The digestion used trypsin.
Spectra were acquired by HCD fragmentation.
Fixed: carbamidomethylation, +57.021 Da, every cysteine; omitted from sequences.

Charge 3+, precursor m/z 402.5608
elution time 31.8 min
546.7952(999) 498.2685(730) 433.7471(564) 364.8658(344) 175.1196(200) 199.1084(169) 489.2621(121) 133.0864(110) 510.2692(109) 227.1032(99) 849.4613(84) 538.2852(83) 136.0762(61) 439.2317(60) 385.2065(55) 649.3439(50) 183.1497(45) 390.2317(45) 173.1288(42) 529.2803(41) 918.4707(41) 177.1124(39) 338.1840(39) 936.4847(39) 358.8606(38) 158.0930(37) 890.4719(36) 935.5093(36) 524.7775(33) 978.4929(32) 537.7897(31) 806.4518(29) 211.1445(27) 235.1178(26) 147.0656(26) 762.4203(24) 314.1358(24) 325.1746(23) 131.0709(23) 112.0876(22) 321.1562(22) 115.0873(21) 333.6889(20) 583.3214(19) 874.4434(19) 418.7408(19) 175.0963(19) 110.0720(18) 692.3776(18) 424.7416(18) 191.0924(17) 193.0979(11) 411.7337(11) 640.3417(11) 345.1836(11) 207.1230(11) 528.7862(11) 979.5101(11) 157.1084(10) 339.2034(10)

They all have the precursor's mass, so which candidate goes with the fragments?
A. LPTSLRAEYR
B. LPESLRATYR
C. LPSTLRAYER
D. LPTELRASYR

B = LPESLRATYR. How many b and y ions match? 5 for A, 10 for B, 4 for C and 5 for D.

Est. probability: 99%
Assignments: 546.7952 is y9++, 498.2685 is y8++, 433.7471 is y7++, 364.8658 is y9+++, 175.1196 is y1, 199.1084 is int. PE-CO, 489.2621 is y8-H2O++, 510.2692 is y4, 227.1032 is int. PE, 849.4613 is y7-NH3, 538.2852 is y9-NH3++, 136.0762 is immonium Y, 439.2317 is y3, 649.3439 is y5-NH3, 183.1497 is a2, 390.2317 is y6++, 338.1840 is y2, 158.0930 is y1-NH3, 537.7897 is y9-H2O++, 211.1445 is b2, 314.1358 is int. PES, 325.1746 is y5-NH3++, 112.0876 is immonium R-NH3, 321.1562 is y2-NH3, 333.6889 is y5++, 583.3214 is int. PESLR, 424.7416 is y7-H2O++, 157.1084 is y1-H2O